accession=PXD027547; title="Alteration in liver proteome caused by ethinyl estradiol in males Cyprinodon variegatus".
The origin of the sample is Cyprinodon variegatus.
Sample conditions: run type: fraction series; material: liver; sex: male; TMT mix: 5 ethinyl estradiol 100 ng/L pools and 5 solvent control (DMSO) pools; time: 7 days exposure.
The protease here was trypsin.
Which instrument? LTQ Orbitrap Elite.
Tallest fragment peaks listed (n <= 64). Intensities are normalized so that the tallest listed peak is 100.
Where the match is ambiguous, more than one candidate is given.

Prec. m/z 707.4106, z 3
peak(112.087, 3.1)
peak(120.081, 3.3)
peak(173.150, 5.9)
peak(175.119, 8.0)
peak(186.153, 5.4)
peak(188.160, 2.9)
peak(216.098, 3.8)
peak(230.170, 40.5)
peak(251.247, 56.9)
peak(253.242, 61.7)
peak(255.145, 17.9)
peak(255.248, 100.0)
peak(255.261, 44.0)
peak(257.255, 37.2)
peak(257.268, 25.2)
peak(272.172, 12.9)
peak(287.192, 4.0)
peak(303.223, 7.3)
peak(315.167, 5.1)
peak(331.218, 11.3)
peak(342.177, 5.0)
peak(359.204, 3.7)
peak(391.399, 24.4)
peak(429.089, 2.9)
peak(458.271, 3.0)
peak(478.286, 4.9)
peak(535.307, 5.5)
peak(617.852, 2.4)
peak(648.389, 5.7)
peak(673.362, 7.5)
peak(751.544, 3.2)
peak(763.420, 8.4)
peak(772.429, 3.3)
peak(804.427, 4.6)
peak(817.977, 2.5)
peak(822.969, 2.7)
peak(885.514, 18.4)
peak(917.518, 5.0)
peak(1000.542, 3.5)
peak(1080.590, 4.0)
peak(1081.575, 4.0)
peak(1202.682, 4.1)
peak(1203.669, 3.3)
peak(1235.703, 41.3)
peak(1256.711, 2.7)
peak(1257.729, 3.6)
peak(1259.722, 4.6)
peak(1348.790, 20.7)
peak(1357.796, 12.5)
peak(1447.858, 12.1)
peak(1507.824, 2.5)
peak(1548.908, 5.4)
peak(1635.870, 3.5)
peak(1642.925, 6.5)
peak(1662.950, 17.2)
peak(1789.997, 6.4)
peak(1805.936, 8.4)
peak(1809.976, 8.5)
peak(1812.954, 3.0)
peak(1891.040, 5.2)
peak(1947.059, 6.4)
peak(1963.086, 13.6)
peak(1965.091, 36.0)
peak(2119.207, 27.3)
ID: (+229.16)-TFGLDK(+229.16)DLVTNVSPR
How sure: 99%
Molecular formula: C89[13C]8H160N22[15N]2O28
Calculated mass: 2119.2043 Da
Bond coverage: 14 of 14
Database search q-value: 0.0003
Source protein: Dihydropyrimidine dehydrogenase [NADP(+)] (A0A3Q2ED11)
Protein's organism: Cyprinodon variegatus
Observed mass: 2119.210 Da
What each peak is: 1235.703 [b7] | 230.170 [tag ion] | 1348.790 [b8] | 885.514 [y8] | 255.145 [y2-NH3] | 1662.950 [b11] | 272.172 [y2] | 1357.796 [y10] | 1447.858 [b9] | 331.218 [b1] | 763.420 [b5] | 175.119 [y1] | 673.362 [y6] | 303.223 [a1] | 1642.925 [y13] | 1789.997 [y14] | 648.389 [b4] | 535.307 [b3] | 1548.908 [b10] | 315.167 [int VTN] | 342.177 [y3-NH3] | 478.286 [b2] | 359.204 [y3] | 1000.542 [y9] | 120.081 [imm F] | 772.429 [y7] | 112.087 [imm R-NH3] | 458.271 [y4] | 822.969 [b11-H2O(2+)]